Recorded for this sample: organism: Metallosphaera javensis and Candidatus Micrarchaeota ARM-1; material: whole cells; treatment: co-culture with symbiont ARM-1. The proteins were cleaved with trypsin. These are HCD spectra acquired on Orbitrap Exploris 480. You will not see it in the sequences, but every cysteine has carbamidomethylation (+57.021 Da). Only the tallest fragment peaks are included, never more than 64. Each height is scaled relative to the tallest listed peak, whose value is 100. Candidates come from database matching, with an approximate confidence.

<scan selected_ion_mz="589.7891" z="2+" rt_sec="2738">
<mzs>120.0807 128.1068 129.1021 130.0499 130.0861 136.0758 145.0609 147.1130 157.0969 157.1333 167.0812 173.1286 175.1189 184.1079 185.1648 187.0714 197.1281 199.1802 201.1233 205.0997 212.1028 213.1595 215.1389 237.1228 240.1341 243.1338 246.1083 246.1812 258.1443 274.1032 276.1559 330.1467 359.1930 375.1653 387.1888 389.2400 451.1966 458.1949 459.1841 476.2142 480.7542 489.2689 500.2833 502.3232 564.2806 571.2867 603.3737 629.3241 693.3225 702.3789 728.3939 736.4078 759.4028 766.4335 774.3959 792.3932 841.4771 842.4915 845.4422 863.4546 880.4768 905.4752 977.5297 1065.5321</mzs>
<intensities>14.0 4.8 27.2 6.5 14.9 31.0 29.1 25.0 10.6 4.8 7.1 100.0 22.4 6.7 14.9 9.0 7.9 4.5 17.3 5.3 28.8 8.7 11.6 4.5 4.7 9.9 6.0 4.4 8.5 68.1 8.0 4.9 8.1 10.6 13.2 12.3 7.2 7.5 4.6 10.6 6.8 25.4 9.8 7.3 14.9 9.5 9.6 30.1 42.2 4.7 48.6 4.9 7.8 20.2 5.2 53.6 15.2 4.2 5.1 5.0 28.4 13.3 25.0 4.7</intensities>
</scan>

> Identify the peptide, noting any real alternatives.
{"SGEIVEIM[+15.9949]ER": "secure"}

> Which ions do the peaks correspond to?
y1 +R 175.12; y3 +M[+15.9949]E 451.20; y4 +I 564.28; y5 +E 693.32; y6 +V 792.39; y7 +I 905.48; b2 +SG 145.06; b3 +E 274.10; b4 +I 387.19; y4-CH4SO 500.28; y5-CH4SO 629.32; y6-CH4SO 728.39; y7-CH4SO 841.48; a3 246.11; a4 359.19

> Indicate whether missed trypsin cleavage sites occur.
Missed sites: 0.